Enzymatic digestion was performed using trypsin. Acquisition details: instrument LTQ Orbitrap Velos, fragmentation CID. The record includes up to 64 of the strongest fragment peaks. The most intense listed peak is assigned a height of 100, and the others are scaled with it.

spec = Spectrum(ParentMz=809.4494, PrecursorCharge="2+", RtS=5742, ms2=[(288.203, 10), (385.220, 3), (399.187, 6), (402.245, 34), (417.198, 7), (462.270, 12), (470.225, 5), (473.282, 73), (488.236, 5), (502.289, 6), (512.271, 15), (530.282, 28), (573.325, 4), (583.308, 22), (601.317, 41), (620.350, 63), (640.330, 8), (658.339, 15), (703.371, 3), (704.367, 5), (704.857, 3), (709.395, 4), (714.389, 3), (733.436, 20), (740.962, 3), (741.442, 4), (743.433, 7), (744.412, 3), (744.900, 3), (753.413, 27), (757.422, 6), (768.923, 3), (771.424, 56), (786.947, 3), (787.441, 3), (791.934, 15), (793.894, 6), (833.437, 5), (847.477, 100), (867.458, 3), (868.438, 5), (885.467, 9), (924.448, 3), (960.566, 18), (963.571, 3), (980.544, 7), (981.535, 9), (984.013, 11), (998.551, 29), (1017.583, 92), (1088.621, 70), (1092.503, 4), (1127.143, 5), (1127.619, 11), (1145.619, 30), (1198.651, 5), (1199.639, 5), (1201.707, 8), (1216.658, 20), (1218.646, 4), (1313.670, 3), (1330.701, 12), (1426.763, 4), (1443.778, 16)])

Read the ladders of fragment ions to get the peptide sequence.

The neutral mass is 1616.884 Da for the 2+ precursor at m/z 809.4494.

The y series goes from the C-terminus, and its starting value is water plus a proton (19.018):
y2 288.203: +269.185 = perhaps L/I + R (order unknown)
y3 402.245: +114.042 = N
y4 473.282: +71.037 = A
y5 620.350: +147.068 = F
y6 733.436: +113.086 = L/I
y7 847.477: +114.041 = N
y8 960.566: +113.089 = L/I
y9 1017.583: +57.017 = G
y10 1088.621: +71.038 = A
y11 1201.707: +113.086 = L/I
Step from the final y ion to the whole peptide (MH+): 416.18 = residues left unassigned

Reading from the N-terminal end, the b series starts at a proton (1.007):
b 417.198: +416.191 = residues left unassigned
b 530.282: +113.084 = L/I
b 601.317: +71.035 = A
b 658.339: +57.022 = G
b 771.424: +113.085 = L/I
b 885.467: +114.043 = N
b 998.551: +113.084 = L/I
b 1145.619: +147.068 = F
b 1216.658: +71.039 = A
b 1330.701: +114.043 = N
b 1443.778: +113.077 = L/I
Difference between MH+ less water and the last b ion: 156.10 = R

These steps get as far as [416.191 Da]LAGLNLFANLR, leaving the gaps open. Read L as L or I.

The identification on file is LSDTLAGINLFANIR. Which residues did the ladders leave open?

416.191 Da is LSDT, whose residues add up to 416.191.
The whole peptide comes to 1616.889 Da, against 1616.884 measured.

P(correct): 0.99
What each peak is: 288.203 -> y2 +IR | 402.245 -> y3 +N | 473.282 -> y4 +A | 620.350 -> y5 +F | 733.436 -> y6 +L | 847.477 -> y7 +N | 960.566 -> y8 +I | 1017.583 -> y9 +G | 1088.621 -> y10 +A | 1201.707 -> y11 +L | 709.395 -> y13 2+ +DT | 417.198 -> b4 | 530.282 -> b5 +L | 601.317 -> b6 +A | 658.339 -> b7 +G | 771.424 -> b8 +I | 885.467 -> b9 +N | 998.551 -> b10 +L | 1145.619 -> b11 +F | 1216.658 -> b12 +A | 1330.701 -> b13 +N | 1443.778 -> b14 +I | 385.220 -> y3-NH3 | 399.187 -> b4-H2O | 512.271 -> b5-H2O | 583.308 -> b6-H2O | 640.330 -> b7-H2O | 753.413 -> b8-H2O | 867.458 -> b9-H2O | 868.438 -> b9-NH3 | 980.544 -> b10-H2O | 1127.619 -> b11-H2O | 1198.651 -> b12-H2O | 1199.639 -> b12-NH3 | 1313.670 -> b13-NH3 | 1426.763 -> b14-NH3 | 502.289 -> a5 | 573.325 -> a6 | 743.433 -> a8